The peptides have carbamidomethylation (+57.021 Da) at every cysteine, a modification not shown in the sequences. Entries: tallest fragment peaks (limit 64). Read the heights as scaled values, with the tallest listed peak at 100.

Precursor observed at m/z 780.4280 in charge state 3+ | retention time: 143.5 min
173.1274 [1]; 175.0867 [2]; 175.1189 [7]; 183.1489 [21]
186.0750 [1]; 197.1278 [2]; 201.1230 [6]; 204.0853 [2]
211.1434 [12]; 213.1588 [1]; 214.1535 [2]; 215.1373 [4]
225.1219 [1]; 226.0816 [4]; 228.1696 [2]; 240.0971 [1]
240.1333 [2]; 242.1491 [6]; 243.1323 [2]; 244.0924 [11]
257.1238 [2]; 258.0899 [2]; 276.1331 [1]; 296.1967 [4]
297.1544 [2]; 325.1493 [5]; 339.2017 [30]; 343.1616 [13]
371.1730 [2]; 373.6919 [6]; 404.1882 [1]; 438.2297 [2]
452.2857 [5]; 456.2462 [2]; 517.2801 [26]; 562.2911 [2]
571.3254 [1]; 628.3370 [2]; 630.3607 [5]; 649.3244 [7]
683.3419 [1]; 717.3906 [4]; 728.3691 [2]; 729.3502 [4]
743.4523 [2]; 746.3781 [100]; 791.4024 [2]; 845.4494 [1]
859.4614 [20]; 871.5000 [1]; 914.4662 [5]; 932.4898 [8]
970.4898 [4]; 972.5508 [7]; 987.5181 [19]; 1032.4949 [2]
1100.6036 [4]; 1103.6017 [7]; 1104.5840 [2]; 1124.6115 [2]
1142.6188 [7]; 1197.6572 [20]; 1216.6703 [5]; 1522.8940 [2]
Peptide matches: {"VTIQQFQSPLPIQIPSSQATR": "secure"}
Modifications: none
Molecular formula: C104H171N29O32
Theoretical neutral mass: 2338.2645 Da
Error: -1.0 ppm
Intensity explained: 72%
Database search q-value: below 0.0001
Residues the ladder does not order: V1-T2, I3-F6, P9-L10, S17-T20
Matched peaks: 746.3781 -> y7, 339.2017 -> int. PIQ, 183.1489 -> int. PL-CO, 859.4614 -> y8, 1197.6572 -> y11, 987.5181 -> y9, 211.1434 -> int. PL, 932.4898 -> b8, 175.1189 -> y1, 1142.6188 -> b10, 649.3244 -> y6, 201.1230 -> b2, 373.6919 -> y7²⁺, 242.1491 -> int. IQ, 914.4662 -> b8-H2O, 452.2857 -> int. LPIQ, 1100.6036 -> y10, 717.3906 -> b6, 729.3502 -> y7-NH3, 970.4898 -> y9-NH3, 296.1967 -> b3-H2O, 215.1373 -> int. TI, 257.1238 -> int. QQ, 728.3691 -> y7-H2O, 197.1278 -> int. TI-H2O, 562.2911 -> y5, 214.1535 -> int. IQ-CO, 1124.6115 -> b10-H2O, 276.1331 -> int. QF, 845.4494 -> b7, 173.1274 -> a2
Likely also present: ENVIMTQILPCIK/2 at m/z 779.92, with 244.0924 -> b2, 343.1616 -> b3, 456.2462 -> b4, 517.2801 -> y4, 630.3607 -> y5, 743.4523 -> y6, 871.5000 -> y7, 972.5508 -> y8, 1216.6703 -> y10

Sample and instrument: The origin of the sample is Mus musculus. Conditions of this sample: material: whole brain lysate immunoprecipitate; treatment: anti-Gαo IP, GTPγS; dose: 100 µM nucleotide; extract: gel plug in-gel tryptic digest. The protease used was trypsin. MS/MS acquired on Q Exactive Plus.